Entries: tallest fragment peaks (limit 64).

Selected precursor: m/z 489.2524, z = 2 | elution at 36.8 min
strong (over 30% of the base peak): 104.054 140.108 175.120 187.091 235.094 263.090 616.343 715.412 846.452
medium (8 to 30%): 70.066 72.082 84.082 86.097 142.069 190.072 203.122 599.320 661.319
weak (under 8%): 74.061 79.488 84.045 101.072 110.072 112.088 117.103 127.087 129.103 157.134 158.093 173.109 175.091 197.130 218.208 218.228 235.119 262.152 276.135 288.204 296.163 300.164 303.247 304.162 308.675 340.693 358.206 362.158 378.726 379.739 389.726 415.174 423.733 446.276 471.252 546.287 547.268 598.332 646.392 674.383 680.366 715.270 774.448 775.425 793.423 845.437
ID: MMVQK(prop)ER
Assignment confidence: strong, 90%
Next best: n/a
PTMs: propionylation on K5 | Precursor error: +7.0 ppm | Cleavages seen: 5 of 6 | Protein: Multifunctional protein CAD (CAD, P27708) | Residues: 1949-1955 | Species: Homo sapiens | Stretches of unproven order: Q4-K5
Annotated peaks: V immonium 72.082; E-H2O immonium 84.045; Q immonium 101.072; M immonium 104.054; R-NH3 immonium 112.088; y1-NH3 158.093; y1 175.120; a2 235.094; b2 263.090; y4-NH3(2+) 300.164; y2 304.162; y4(2+) 308.675; y5(2+) 358.206; b3 362.158; y6(2+) 423.733; y3-NH3 471.252; y4-H2O 598.332; y4-NH3 599.320; y4 616.343; y5 715.412; y6 846.452

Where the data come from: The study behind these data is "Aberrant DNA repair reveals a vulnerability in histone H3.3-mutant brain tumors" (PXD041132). The sample under study is from Homo sapiens. Recorded for this sample: strain: U2OS; material: cells (histone gel bands from total extract). Proteins were proteolysed with trypsin. Spectra were recorded on Q Exactive HF using HCD fragmentation.